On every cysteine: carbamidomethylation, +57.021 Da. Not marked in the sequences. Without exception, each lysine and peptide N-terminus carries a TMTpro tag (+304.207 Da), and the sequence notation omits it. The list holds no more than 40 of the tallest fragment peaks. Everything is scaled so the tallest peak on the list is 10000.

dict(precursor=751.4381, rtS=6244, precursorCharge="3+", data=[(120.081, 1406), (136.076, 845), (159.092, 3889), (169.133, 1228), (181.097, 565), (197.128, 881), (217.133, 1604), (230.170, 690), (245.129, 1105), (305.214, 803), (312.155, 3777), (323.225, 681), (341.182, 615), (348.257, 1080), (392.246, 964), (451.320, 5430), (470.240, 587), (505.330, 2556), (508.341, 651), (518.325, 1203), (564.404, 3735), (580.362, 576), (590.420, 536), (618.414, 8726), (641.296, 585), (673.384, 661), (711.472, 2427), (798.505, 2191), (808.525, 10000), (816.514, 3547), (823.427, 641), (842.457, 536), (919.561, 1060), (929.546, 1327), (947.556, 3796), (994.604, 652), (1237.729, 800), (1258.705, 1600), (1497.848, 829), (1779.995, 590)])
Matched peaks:
- 120.081: immonium F
- 159.092: immonium W
- 169.133: internal PV-CO
- 197.128: internal PV
- 217.133: internal PF-CO
- 245.129: internal PF
- 305.214: whole tag
- 312.155: internal PVD
- 392.246: b1
- 451.320: y1
- 505.330: b2
- 564.404: y2
- 590.420: a3
- 618.414: b3
- 641.296: internal PTMPVD
- 711.472: y3
- 798.505: b5-H2O
- 808.525: y4
- 816.514: b5
- 919.561: a6
- 929.546: b6-H2O
- 947.556: b6
- 994.604: y5
- 1258.705: b9
Candidates, best first:
- SLLPTMPVDWPFLK (99%)
Modifications: only the fixed ones; Formula: C96[13C]14H172N18[15N]4O25S; Calculated monoisotopic mass: 2251.2936 Da; Precursor error: -0.5 ppm; Cleavages seen: 10 of 13; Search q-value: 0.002; Organism: Rattus norvegicus; Peptide ends: one end was not made by the enzyme; Order not fixed by the main ion series: P4-T5, P7-D9

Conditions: The material is from Rattus norvegicus. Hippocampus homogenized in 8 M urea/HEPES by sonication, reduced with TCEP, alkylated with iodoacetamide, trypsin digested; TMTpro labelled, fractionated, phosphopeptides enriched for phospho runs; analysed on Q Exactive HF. Sample conditions: material: hippocampus; time: aged (70 weeks old at start); tmt mix: ethanol gavage and water gavage rats; fraction: 23. Proteolysis: trypsin. Data acquired on Q Exactive HF.